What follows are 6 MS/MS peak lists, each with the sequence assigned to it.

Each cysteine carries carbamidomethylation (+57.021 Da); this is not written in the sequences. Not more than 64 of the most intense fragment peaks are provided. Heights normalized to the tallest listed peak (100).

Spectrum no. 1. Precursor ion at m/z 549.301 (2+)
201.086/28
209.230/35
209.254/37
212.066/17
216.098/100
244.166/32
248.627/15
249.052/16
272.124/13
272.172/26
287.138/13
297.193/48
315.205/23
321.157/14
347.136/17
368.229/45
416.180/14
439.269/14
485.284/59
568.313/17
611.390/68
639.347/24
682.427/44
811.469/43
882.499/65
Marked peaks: 244.166 y2, 315.205 y3, 611.390 y6, 682.427 y7, 811.469 y8, 882.499 y9, 216.098 b2, 287.138 b3, 416.180 b4, 297.193 y3-H2O, 201.086 internal-AE, 272.124 internal-AEA, 368.229 internal-APAK
Suggested sequence: NTAEAPAKAPK
Probability: 99%
Modifications: none
Calculated monoisotopic mass: 1096.5877 Da
Residues the ladder does not order: N1-T2, P6-K8, P10-K11

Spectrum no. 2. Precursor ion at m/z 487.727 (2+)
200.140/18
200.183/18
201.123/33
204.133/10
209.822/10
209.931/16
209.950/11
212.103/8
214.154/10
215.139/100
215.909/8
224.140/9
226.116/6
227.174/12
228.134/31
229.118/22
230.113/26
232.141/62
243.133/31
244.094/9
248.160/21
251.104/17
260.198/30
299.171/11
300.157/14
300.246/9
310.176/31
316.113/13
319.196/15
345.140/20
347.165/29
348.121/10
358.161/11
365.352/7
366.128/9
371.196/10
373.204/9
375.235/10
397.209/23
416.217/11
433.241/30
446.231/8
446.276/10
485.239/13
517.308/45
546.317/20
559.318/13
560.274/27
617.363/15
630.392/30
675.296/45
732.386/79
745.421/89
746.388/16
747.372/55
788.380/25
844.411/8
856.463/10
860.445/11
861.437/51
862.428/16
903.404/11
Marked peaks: 310.176 y2, 397.209 y3, 560.274 y4, 675.296 y5, 788.380 y6, 903.404 y7, 300.157 b3
Suggested sequence: ADIDYSYK
Probability: 90%
Modifications: none
Calculated monoisotopic mass: 973.4393 Da
Residues the ladder does not order: Y7-K8

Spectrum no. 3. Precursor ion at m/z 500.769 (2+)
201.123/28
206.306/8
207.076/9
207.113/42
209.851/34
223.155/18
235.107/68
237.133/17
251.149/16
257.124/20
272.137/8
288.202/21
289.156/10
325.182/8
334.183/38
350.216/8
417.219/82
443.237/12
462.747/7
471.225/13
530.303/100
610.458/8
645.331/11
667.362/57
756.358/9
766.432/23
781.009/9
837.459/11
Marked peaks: 289.156 y2, 417.219 y4, 530.303 y5, 667.362 y6, 334.183 y6++, 766.432 y7, 837.459 y8, 235.107 b2, 272.137 y2-NH3, 207.113 a2, 223.155 internal-HL-CO, 237.133 internal-VH, 251.149 internal-HL, 350.216 internal-VHL
Suggested sequence: YAVHLGANR
Probability: 99%
Modifications: none
Calculated monoisotopic mass: 999.5250 Da
Residues the ladder does not order: G6-A7, N8-R9

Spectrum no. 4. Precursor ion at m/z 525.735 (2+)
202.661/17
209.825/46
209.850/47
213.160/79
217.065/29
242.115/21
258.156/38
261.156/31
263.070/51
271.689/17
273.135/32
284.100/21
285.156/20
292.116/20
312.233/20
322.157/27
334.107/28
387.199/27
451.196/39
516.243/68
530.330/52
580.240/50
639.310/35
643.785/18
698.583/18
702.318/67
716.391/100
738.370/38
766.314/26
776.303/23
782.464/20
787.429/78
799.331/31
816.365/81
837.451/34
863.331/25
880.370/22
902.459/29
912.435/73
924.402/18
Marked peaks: 322.157 y2, 451.196 y3, 580.240 y4, 766.314 y5, 880.370 y6, 285.156 b3, 258.156 y2-CH4SO, 387.199 y3-CH4SO, 516.243 y4-CH4SO, 702.318 y5-CH4SO, 816.365 y6-CH4SO, 863.331 y6-NH3
Suggested sequence: GLNWEEM[+15.9949]R
Probability: 90%
Modifications: oxidation on M7
Calculated monoisotopic mass: 1049.4600 Da
Residues the ladder does not order: G1-L2, M7-R8

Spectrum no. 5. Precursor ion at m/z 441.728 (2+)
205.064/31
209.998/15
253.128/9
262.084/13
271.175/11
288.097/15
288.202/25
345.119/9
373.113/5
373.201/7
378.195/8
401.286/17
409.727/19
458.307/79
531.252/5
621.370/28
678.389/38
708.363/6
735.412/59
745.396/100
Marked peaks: 288.202 y2, 401.286 y3, 458.307 y4, 621.370 y5, 678.389 y6, 735.412 y7, 205.064 b2, 262.084 b3, 271.175 y2-NH3, 531.252 b6-CH4SO, 409.727 prec-CH4SO++
Suggested sequence: M[+15.9949]GGYGLIR
Probability: 99%
Modifications: oxidation on M1
Calculated monoisotopic mass: 881.4429 Da
Residues the ladder does not order: I7-R8

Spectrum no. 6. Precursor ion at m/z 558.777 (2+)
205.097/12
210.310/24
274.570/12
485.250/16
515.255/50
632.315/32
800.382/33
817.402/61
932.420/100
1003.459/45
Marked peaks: 485.250 y3, 817.402 y6, 932.420 y7, 1003.459 y8, 632.315 b6, 800.382 y6-NH3
Suggested sequence: LADGQFFYR
Probability: 99%
Modifications: none
Calculated monoisotopic mass: 1115.5400 Da
Residues the ladder does not order: G4-F6, F7-R9

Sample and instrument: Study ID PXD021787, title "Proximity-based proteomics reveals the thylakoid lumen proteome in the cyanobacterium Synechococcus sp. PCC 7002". Species listed for the study: Synechococcus sp. and Picosynechococcus sp. PCC 7002. Recorded for this sample: strain: PCC 7002; material: cells; medium: A+ medium, 37 °C, continuous light; treatment: biotin-phenol 2.5 mM 30 min then H2O2 10 mM 1 min (APEX2 labelling); extract: streptavidin enrichment of biotinylated proteins, on-bead trypsin digest. Digestion protease: trypsin. The spectra were recorded on Q Exactive HF-X. Where isotope peaks gave a fragment's charge, it was converted to its singly charged m/z.